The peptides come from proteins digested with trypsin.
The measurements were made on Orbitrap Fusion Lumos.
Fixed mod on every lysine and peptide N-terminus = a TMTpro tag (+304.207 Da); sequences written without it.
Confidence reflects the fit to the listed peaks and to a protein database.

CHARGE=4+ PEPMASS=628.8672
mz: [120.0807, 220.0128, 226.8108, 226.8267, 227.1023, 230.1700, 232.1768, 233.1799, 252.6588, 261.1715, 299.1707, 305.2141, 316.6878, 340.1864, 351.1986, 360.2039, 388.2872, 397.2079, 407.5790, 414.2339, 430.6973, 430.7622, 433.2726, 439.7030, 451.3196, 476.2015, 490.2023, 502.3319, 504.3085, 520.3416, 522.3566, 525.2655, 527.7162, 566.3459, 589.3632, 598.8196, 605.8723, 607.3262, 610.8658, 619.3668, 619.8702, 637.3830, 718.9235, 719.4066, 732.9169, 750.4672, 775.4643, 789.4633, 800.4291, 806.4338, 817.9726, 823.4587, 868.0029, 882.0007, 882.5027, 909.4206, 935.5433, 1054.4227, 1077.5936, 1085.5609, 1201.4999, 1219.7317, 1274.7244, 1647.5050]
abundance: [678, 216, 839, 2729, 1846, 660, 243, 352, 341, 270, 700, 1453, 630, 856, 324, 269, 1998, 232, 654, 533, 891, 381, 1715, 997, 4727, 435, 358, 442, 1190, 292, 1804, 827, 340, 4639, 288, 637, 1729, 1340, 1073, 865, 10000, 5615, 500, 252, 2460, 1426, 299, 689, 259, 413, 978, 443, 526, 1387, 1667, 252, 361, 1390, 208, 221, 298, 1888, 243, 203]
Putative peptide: QAQSSKPEIGQLADK (confident, 99%)
Intensity explained: 64%
Backbone bonds with an ion: 12 of 14
Residues the ladder does not order: Q3-S4, P7-E8
Fragment ions: 227.10 [internal-PE] | 299.17 [internal-IGQ] | 305.21 [intact tag] | 340.19 [internal-PEI] | 397.21 [internal-PEIG] | 430.76 [y5-H2O^2+] | 433.27 [b1] | 451.32 [y1] | 502.33 [internal-SK-H2O] | 504.31 [b2] | 520.34 [internal-SK] | 525.27 [internal-PEIGQ] | 566.35 [y2] | 610.87 [b6-H2O^2+] | 619.37 [y3-H2O] | 619.87 [b6^2+] | 637.38 [y3] | 719.41 [b4] | 732.92 [b8^2+] | 750.47 [y4] | 789.46 [b9^2+] | 806.43 [b5] | 817.97 [b10^2+] | 882.00 [b11^2+] | 882.50 [b11^2+ isotope] | 935.54 [y6] | 1274.72 [y9]